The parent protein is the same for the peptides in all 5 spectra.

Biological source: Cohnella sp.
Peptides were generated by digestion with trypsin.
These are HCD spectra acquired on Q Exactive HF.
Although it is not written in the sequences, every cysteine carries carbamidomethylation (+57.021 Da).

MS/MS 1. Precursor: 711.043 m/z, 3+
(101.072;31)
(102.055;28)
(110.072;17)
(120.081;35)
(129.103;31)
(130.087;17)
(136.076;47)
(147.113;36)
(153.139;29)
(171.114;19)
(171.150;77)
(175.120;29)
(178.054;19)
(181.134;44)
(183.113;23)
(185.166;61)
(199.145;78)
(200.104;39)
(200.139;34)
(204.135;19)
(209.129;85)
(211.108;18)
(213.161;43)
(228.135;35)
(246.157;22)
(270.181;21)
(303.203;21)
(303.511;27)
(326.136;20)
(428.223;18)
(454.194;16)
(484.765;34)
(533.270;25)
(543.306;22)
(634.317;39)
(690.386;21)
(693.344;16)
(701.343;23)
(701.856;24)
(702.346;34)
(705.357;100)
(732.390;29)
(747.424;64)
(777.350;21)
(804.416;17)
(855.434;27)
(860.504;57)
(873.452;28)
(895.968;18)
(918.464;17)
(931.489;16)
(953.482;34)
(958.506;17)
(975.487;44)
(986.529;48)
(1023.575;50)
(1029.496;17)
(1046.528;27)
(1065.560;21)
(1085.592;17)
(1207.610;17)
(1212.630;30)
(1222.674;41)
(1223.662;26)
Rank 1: ERFPELTIVAGNVATGEATR
Match confidence: 99%
Marked peaks: 102.055 is a1, 120.081 is immonium F, 175.120 is y1, 228.135 is internal-VAG, 428.223 is b7-H2O^2+, 484.765 is b8-H2O^2+, 533.270 is y5, 543.306 is b9^2+, 634.317 is y6, 705.357 is y7, 804.416 is y8, 855.434 is b7-H2O, 873.452 is b7, 918.464 is y9, 975.487 is y10, 986.529 is b8, 1029.496 is y11-NH3, 1046.528 is y11, 1085.592 is b9

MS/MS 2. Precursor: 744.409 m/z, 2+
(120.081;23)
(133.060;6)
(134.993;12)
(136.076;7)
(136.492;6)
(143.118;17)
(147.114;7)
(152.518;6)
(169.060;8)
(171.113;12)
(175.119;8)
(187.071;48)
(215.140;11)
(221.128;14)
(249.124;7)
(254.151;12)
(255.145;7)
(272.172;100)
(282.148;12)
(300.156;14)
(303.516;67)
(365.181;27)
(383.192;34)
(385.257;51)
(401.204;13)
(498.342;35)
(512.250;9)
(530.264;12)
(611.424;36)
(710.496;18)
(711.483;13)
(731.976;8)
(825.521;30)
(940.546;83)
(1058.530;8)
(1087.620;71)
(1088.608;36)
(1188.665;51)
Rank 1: EGLTFDDVLLIPR
Match confidence: 99%
Marked peaks: 120.081 is immonium F, 143.118 is internal-GL-CO, 169.060 is b2-H2O, 171.113 is internal-GL, 175.119 is y1, 187.071 is b2, 215.140 is internal-LT, 221.128 is internal-TF-CO, 249.124 is internal-TF, 255.145 is y2-NH3, 272.172 is y2, 282.148 is b3-H2O, 300.156 is b3, 383.192 is b4-H2O, 385.257 is y3, 401.204 is b4, 498.342 is y4, 530.264 is b5-H2O, 611.424 is y5, 710.496 is y6, 825.521 is y7, 940.546 is y8, 1087.620 is y9, 1188.665 is y10

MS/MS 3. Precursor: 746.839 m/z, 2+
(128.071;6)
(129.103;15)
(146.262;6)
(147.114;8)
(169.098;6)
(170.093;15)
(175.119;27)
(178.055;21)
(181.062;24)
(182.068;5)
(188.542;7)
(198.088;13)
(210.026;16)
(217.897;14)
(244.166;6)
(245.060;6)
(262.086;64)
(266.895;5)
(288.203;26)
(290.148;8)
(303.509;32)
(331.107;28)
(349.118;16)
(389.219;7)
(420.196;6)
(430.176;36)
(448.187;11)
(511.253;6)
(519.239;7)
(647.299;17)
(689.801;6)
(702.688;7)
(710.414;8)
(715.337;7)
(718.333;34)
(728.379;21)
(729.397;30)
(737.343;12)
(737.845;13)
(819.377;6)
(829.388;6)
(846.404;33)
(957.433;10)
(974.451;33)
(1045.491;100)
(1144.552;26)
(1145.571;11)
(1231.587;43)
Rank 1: NM[+15.9949]SVAQQAEEVDR
Match confidence: 99%
Marked peaks: 175.119 is y1, 198.088 is b2-CH4SO, 245.060 is b2-NH3, 262.086 is b2, 290.148 is y2, 331.107 is b3-H2O, 349.118 is b3, 389.219 is y3, 430.176 is b4-H2O, 448.187 is b4, 647.299 is y5, 718.333 is y6, 737.845 is p-H2O^2+, 846.404 is y7, 957.433 is y8-NH3, 974.451 is y8, 1045.491 is y9, 1144.552 is y10, 1231.587 is y11

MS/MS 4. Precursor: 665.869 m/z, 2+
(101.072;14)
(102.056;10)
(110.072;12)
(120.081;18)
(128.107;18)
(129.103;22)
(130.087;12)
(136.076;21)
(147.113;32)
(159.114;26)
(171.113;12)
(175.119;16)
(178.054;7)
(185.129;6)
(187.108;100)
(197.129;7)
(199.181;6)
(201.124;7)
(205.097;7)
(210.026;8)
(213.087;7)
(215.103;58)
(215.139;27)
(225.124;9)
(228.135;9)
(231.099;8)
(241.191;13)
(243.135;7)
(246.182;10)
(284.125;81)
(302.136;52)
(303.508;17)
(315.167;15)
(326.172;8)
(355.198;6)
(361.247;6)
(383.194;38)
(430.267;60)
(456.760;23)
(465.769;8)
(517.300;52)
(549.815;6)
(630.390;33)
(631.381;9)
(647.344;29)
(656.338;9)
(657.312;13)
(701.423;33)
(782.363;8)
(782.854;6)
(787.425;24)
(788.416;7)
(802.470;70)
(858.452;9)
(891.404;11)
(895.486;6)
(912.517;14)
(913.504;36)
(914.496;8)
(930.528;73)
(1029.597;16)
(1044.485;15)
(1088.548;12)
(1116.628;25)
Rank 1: DVSVQTALSPSVK
Match confidence: 99%
Marked peaks: 101.072 is immonium Q, 129.103 is y1-H2O, 130.087 is y1-NH3, 147.113 is y1, 185.129 is internal-AL, 187.108 is a2, 201.124 is internal-LS, 215.103 is b2, 228.135 is internal-VQ, 246.182 is y2, 284.125 is b3-H2O, 302.136 is b3, 315.167 is internal-SVQ, 383.194 is b4-H2O, 430.267 is y4, 456.760 is y9-H2O^2+, 465.769 is y9^2+, 517.300 is y5, 549.815 is y11-H2O^2+, 630.390 is y6, 701.423 is y7, 802.470 is y8, 912.517 is y9-H2O, 913.504 is y9-NH3, 930.528 is y9, 1029.597 is y10, 1116.628 is y11

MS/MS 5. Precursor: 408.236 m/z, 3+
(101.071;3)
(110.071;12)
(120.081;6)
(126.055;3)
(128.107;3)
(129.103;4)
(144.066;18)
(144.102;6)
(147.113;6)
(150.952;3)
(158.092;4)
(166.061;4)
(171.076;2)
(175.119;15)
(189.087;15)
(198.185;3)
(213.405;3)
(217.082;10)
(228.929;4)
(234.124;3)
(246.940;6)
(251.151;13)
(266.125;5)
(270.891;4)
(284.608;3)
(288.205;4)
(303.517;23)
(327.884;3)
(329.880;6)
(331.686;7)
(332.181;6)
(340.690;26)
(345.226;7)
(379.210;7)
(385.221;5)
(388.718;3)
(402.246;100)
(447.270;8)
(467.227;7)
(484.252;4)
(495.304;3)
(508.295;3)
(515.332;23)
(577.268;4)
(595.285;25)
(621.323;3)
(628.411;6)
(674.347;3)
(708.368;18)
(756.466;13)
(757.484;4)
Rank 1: DTLHQLLGGLR
Match confidence: 99%
Marked peaks: 101.071 is immonium Q, 110.071 is immonium H, 158.092 is y1-NH3, 175.119 is y1, 189.087 is a2, 217.082 is b2, 251.151 is internal-LH, 266.125 is internal-HQ, 288.205 is y2, 345.226 is y3, 379.210 is internal-LHQ, 385.221 is y4-NH3, 402.246 is y4, 447.270 is y8^2+, 467.227 is b4, 495.304 is y9-NH3^2+, 515.332 is y5, 577.268 is b5-H2O, 595.285 is b5, 628.411 is y6, 708.368 is b6, 756.466 is y7

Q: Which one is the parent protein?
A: Inosine-5'-monophosphate dehydrogenase (guaB, A0ABT6TR57, Cohnella hashimotonis).

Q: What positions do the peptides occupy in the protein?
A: EGLTFDDVLLIPR (9-21), DVSVQTALSPSVK (29-41), NMSVAQQAEEVDR (75-87), ERFPELTIVAGNVATGEATR (267-286), DTLHQLLGGLR (428-438).

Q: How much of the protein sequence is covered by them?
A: They cover 70 of 485 residues (14%).